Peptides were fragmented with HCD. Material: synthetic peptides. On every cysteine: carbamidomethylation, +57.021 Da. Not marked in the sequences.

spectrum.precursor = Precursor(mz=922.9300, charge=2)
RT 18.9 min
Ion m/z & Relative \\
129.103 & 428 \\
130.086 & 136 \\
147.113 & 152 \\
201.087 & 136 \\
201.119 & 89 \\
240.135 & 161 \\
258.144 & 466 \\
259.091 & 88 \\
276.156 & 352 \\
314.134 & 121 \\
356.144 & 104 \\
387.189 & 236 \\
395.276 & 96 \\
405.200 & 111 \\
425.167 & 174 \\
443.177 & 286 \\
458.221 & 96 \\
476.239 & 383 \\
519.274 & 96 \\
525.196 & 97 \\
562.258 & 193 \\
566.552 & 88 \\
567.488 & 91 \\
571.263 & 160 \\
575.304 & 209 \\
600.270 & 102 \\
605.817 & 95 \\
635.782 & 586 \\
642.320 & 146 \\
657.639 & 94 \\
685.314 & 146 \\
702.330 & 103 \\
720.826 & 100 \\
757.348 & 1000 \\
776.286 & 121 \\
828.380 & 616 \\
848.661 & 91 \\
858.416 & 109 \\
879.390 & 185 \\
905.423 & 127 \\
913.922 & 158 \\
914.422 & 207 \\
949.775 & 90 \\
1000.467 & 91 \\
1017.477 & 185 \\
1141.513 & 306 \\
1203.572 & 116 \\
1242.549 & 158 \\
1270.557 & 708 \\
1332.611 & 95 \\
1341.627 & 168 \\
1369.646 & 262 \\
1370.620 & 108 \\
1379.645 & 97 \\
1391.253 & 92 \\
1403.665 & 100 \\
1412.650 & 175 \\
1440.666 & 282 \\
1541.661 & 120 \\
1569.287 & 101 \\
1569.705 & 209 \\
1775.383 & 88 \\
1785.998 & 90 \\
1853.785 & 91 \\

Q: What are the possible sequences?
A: PRTSAEDAPSEEVAEEK [0.99]

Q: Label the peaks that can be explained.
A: 129.103 is y1-H2O, 130.086 is y1-NH3, 147.113 is y1, 201.087 is AE internal, 258.144 is y2-H2O, 259.091 is EE internal, 276.156 is y2, 314.134 is PSE internal, 387.189 is y3-H2O, 405.200 is y3, 443.177 is PSEE internal, 458.221 is y4-H2O, 476.239 is y4, 562.258 is b11-H2O^2, 571.263 is b11^2, 575.304 is y5, 635.782 is b12^2, 642.320 is b6, 685.314 is b13^2, 720.826 is b14^2, 757.348 is b7, 828.380 is b8, 913.922 is parent-H2O^2, 914.422 is parent-NH3^2, 1017.477 is y9, 1141.513 is b11, 1270.557 is b12, 1341.627 is a13, 1369.646 is b13, 1440.666 is b14, 1569.705 is b15